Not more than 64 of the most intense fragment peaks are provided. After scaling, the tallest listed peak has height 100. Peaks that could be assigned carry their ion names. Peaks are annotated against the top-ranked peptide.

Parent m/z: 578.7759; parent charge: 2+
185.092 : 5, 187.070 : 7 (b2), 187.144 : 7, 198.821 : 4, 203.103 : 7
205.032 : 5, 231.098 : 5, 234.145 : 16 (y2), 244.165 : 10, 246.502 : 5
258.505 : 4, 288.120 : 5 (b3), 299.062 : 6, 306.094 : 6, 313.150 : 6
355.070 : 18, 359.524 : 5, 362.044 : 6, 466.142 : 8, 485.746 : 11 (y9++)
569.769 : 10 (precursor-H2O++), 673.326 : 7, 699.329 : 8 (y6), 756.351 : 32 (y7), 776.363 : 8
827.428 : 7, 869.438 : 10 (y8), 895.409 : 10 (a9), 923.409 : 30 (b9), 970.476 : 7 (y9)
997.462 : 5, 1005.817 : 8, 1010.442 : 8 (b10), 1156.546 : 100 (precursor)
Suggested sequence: ADTIGTNVESK with a sodium ion in place of a proton (+21.982 Da); the site is not settled
Confidence: 0.90
Also possible: none found
From protein: ARF guanine-nucleotide exchange factor 2 (GEA2, P39993)
Taxon: Saccharomyces cerevisiae

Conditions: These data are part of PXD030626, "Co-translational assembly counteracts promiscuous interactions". Sample from Saccharomyces cerevisiae. Sample details: material: affinity pull-down eluate. The protein sample was treated with trypsin for digestion. Instrument used: Orbitrap Fusion Lumos. The software merged each recognised isotope cluster into one peak at charge 1.